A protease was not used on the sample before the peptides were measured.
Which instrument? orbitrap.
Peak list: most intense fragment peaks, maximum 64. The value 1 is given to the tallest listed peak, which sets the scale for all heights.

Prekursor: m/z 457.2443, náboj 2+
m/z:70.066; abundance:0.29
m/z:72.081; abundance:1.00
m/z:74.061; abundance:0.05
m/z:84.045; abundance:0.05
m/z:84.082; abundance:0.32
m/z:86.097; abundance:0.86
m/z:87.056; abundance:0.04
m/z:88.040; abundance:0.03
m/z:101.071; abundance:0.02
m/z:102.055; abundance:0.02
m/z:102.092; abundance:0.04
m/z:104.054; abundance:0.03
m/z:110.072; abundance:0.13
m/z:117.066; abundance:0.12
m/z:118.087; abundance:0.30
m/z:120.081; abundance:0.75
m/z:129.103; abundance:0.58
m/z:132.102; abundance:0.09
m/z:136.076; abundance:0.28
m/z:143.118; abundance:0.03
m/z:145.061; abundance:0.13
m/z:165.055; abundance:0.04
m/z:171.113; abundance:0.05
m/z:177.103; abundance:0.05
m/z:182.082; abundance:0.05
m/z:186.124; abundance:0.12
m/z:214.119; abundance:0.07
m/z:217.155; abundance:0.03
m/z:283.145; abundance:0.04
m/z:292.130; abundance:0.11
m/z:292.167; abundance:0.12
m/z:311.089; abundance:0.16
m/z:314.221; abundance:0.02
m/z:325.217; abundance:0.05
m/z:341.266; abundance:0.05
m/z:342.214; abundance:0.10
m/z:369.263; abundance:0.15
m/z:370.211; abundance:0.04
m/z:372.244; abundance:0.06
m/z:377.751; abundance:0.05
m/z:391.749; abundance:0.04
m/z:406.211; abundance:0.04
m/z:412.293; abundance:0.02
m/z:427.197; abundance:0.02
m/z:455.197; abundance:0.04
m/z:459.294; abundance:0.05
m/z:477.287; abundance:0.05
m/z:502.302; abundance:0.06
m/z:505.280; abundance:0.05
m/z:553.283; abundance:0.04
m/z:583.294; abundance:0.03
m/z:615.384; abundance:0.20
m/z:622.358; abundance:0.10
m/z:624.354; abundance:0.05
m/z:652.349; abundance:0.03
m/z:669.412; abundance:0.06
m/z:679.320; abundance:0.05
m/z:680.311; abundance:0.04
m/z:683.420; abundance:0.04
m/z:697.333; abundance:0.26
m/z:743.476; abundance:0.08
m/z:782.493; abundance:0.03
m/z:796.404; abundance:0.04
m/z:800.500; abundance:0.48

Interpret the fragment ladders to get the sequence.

For the precursor at m/z 457.2443 in charge state 2+, the neutral mass is 912.474 Da.

We read the y series from the C-terminus, starting from water plus a proton (19.018):
y1 118.087: +99.069 = V
y2 217.155: +99.068 = V
y4 459.294: +242.139 = a gap that could be E + L/I, or K + N
y5 622.358: +163.064 = Y
The whole peptide (MH+) lies 291.12 above the last y ion, matching a gap that could be Q + Y

Series: b; read from: N-terminus; start: a proton (1.007):
b2 145.061: +144.054 = a gap that could be G + S
b3 292.130: +147.069 = F
b4 455.197: +163.067 = Y
b5 583.294: +128.097 = K
b6 697.333: +114.039 = N
b7 796.404: +99.071 = V
Difference between MH+ less water and the last b ion: 99.07 = V

Sequence with mass gaps: <144.054>FYKNVV.

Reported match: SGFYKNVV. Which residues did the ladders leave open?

The gap of 144.054 is SG, calculated 144.053.
Whole peptide: calculated 912.471 Da, measured 912.474.

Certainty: very high, 99%
Identified fragments:
* 72.081 = imm(V)
* 84.082 = imm(K-NH3)
* 87.056 = imm(N)
* 117.066 = a2
* 118.087 = y1
* 120.081 = imm(F)
* 136.076 = imm(Y)
* 145.061 = b2
* 217.155 = y2
* 283.145 = b5-H2O²⁺
* 292.130 = b3
* 342.214 = internal-KNV
* 406.211 = internal-YKN
* 427.197 = a4
* 455.197 = b4
* 459.294 = y4
* 505.280 = internal-YKNV
* 553.283 = internal-FYKN
* 583.294 = b5
* 622.358 = y5
* 679.320 = b6-H2O
* 680.311 = b6-NH3
* 697.333 = b6
* 796.404 = b7